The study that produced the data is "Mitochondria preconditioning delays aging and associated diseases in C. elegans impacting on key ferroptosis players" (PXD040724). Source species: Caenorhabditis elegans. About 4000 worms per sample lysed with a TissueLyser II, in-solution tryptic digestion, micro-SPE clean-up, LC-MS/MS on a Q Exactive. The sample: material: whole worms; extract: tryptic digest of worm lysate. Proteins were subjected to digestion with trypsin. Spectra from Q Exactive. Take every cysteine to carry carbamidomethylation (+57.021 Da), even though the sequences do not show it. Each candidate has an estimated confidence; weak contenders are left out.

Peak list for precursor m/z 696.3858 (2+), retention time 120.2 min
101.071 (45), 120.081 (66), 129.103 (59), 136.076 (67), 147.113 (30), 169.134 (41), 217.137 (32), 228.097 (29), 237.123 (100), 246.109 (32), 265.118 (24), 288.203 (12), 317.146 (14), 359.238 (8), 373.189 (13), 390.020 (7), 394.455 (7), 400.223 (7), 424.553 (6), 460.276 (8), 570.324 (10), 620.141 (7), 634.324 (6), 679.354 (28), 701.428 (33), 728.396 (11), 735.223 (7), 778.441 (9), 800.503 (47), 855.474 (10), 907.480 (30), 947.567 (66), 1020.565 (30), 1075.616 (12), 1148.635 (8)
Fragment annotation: y2 +LR (288.203) | y3 +A (359.238) | y6 +TQL (701.428) | y7 +V (800.503) | y8 +F (947.567) | y9 +Q (1075.616) | b3 +SSA (246.109) | b4 +A (317.146) | b3-H2O (228.097) | immonium Q (101.071) | immonium F (120.081)
Hits:
1. SSAAQFVTQLALR (0.99)
Mods: none; Formula: C61H102N18O19; Monoisotopic mass: 1390.7569 Da; Error: +0.1 ppm; Share of listed intensity explained: 39%; Bonds covered: 7 of 12; From protein: Proteasome component Ecm29 N-terminal domain-containing protein (ecps-1, Q18983); Observed mass: 1390.757 Da
Looks chimeric with: LMQIEYALNAVK/2 at m/z 696.88, with y1 (147.113) | b3 (373.189) | y7 (778.441) | y9 (1020.565) | y10 (1148.635)